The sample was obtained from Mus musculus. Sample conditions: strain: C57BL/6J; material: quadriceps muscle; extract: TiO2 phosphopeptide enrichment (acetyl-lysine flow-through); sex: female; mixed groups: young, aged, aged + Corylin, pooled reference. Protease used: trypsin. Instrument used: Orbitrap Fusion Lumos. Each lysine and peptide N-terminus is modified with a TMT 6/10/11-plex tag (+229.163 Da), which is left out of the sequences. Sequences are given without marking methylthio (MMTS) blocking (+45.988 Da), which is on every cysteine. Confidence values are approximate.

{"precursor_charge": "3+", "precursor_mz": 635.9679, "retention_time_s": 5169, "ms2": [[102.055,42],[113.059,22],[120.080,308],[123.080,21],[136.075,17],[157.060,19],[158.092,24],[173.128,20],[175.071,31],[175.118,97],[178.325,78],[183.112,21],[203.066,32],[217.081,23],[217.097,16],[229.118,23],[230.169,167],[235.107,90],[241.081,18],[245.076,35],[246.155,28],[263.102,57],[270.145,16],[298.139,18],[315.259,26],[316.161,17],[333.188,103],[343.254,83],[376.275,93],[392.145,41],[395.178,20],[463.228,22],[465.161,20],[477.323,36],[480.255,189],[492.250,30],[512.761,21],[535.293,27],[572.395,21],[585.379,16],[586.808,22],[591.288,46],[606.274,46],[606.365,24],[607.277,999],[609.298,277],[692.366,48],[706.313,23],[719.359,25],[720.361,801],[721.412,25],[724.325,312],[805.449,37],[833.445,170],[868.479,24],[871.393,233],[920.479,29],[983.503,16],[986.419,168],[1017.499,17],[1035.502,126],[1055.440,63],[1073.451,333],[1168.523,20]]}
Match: ICDLLSDFDEFSAR
Confidence in the match: 99%
Formula: C80[13C]4H129N18[15N]O27S2
Protein match: Adenylosuccinate synthetase isozyme 1 (Adss1, P28650)
Residues the ladder does not order: none
Fragment matches: {"Imm-E": 102.06, "Imm-F": 120.08, "y1-NH3": 158.09, "internal-SD-CO": 175.07, "y1": 175.12, "internal-SD": 203.07, "internal-DE-CO": 217.08, "internal-FS-H2O": 217.10, "internal-DL": 229.12, "cleaved tag": 230.17, "internal-FS": 235.11, "internal-DE": 245.08, "y2": 246.16, "internal-DF": 263.10, "a1": 315.26, "y3-NH3": 316.16, "y3": 333.19, "b1": 343.25, "internal-FDE": 392.15, "y4-NH3": 463.23, "internal-SDFD": 465.16, "y4": 480.26, "b2": 492.25, "y5-H2O": 591.29, "b3": 607.28, "y5": 609.30, "a4": 692.37, "y6-H2O": 706.31, "b4": 720.36, "y6": 724.33, "a5": 805.45, "b5": 833.45, "y7": 871.39, "b6": 920.48, "y8": 986.42, "b7-H2O": 1017.50, "b7": 1035.50, "y9-H2O": 1055.44, "y9": 1073.45, "y10-H2O": 1168.52}